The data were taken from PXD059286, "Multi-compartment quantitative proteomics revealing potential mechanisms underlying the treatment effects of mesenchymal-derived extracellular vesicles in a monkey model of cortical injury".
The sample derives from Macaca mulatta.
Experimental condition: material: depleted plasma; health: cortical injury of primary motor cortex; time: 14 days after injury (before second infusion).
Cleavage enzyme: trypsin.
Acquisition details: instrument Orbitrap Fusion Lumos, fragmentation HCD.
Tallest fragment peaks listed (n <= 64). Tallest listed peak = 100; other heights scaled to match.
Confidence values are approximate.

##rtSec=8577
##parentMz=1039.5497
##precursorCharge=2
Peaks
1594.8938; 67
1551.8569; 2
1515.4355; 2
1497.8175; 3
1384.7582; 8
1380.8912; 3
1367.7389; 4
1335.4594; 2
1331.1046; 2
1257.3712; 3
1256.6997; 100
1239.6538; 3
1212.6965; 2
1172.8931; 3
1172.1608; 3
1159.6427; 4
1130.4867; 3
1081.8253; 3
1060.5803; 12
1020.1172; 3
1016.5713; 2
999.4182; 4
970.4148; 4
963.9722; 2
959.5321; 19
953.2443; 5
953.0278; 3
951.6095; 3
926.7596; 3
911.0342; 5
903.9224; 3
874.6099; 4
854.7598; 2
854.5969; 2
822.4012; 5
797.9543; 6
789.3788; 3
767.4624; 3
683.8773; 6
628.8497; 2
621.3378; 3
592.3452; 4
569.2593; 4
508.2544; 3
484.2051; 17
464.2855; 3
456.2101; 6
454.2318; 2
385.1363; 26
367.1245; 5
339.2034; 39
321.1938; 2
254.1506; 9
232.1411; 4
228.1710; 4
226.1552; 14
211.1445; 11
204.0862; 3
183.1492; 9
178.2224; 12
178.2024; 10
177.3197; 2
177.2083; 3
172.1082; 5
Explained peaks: 232.1411 = y2 +GR, 508.2544 = y4 +FE, 621.3378 = y5 +L, 959.5321 = y8 +PLQ, 1060.5803 = y9 +T, 1159.6427 = y10 +V, 1256.6997 = y11 +P, 628.8497 = y11++, 1384.7582 = y12 +Q, 1594.8938 = y14 +PL, 797.9543 = y14++, 385.1363 = b4, 484.2051 = b5 +V, 822.4012 = b8 +PLQ, 1367.7389 = y12-NH3, 683.8773 = y12-H2O++, 367.1245 = b4-H2O, 456.2101 = a5, 183.1492 = internal PL-CO, 211.1445 = internal PL, 254.1506 = internal PGV, 339.2034 = internal PLQ, 464.2855 = internal PGVPL, 592.3452 = internal PGVPLQ
Sequence: DDPGVPLQPVTPLQLFEGR - firm
Monoisotopic mass: 2077.0844 Da
Error: +0.2 ppm
Cleavages seen: 10 of 18
Order taken from the database: D1-G4, P6-L7, P12-Q14, F16-E17, G18-R19